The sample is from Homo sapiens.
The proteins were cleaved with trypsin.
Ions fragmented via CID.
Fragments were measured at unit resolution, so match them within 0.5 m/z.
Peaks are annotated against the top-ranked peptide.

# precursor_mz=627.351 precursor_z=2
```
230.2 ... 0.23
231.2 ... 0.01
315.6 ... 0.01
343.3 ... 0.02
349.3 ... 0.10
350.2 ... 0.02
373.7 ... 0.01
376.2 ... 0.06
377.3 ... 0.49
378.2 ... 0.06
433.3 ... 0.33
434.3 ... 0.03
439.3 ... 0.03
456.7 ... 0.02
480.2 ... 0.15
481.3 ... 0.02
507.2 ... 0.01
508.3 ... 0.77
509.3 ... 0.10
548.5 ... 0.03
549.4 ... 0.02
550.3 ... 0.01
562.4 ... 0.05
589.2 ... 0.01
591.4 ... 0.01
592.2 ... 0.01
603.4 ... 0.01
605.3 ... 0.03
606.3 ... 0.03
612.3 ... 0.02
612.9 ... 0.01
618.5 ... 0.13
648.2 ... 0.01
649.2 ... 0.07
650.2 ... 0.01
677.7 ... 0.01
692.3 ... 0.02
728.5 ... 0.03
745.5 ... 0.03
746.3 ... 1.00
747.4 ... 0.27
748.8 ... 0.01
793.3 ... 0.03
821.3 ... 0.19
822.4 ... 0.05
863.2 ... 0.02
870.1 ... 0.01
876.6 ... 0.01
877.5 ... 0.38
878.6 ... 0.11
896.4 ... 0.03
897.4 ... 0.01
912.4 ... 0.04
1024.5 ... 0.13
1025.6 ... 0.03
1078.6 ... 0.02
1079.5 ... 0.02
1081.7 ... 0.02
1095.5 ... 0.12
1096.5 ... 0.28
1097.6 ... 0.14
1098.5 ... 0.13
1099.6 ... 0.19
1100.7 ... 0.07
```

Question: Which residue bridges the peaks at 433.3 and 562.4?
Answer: Between the peaks lies a gap of 129.1, matching glutamate (E), for which the residue mass is 129.0.

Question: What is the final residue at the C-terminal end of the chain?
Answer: K, lysine.

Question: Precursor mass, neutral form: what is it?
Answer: The value is 1252.687 Da, the product of (m/z − 1.00728) and 2.

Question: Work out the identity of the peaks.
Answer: y_1 = 376.2 | y_2 = 433.3 | y_3 = 562.4 | y_4 = 649.2 | y_5 = 746.3 | y_6 = 877.5 | y_6(2+) = 439.3 | b_1 = 377.3 | b_2 = 508.3 | b_3 = 605.3 | b_4 = 692.3 | b_5 = 821.3 | y_5-H2O = 728.5 | a_1 = 349.3 | a_2 = 480.2 | a_5 = 793.3 | precursor-H2O(2+) = 618.5 | b_1 M+1 = 378.2 | y_2 M+1 = 434.3 | b_2 M+1 = 509.3 | y_4 M+1 = 650.2 | y_5 M+1 = 747.4 | b_5 M+1 = 822.4 | y_6 M+1 = 878.6

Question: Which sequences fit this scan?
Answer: (+229.16)-FMPSEGK(+229.16) [99%]

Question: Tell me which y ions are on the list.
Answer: y1, y2, y3, y4, y5 and y6.

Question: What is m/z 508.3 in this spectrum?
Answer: m/z 508.3 is b_2: the first 2 residues (FM), charge 1+.